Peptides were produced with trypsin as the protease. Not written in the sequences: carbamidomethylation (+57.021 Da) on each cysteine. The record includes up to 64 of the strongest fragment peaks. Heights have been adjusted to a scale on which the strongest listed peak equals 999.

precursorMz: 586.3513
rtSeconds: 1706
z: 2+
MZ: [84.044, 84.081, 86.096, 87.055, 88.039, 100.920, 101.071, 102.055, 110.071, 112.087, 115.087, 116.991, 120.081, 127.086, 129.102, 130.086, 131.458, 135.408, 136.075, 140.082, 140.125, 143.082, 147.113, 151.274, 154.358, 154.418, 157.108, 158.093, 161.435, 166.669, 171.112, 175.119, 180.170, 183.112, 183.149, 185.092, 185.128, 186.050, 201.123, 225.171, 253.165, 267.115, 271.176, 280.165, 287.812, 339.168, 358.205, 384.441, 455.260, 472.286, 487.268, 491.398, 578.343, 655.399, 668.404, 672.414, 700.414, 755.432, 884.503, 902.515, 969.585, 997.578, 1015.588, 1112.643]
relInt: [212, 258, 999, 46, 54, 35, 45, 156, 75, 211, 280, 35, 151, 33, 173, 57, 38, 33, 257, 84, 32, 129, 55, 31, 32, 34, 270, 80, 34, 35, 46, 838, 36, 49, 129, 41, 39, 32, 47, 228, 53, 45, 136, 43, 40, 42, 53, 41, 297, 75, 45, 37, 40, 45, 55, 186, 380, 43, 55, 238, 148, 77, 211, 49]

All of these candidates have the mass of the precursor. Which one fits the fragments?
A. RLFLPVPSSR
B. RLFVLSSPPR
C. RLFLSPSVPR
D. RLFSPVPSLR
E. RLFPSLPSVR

Answer: D
Series b and y, matched ions: 5 for A, 5 for B, 5 for C, 9 for D and 5 for E.

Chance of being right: 99%
Interpreted peaks:
imm L/I 86.096
imm R-NH3 112.087
imm F 120.081
y1-H2O 157.108
y1-NH3 158.093
y1 175.119
internal SL-H2O 183.112
internal SP 185.092
internal SL 201.123
b2-NH3 253.165
y2-NH3 271.176
y3-NH3 358.205
y4-NH3 455.260
y4 472.286
b4-NH3 487.268
y6 668.404
a6 672.414
b6 700.414
y7 755.432
b8 884.503
y8 902.515
a9 969.585
b9 997.578
y9 1015.588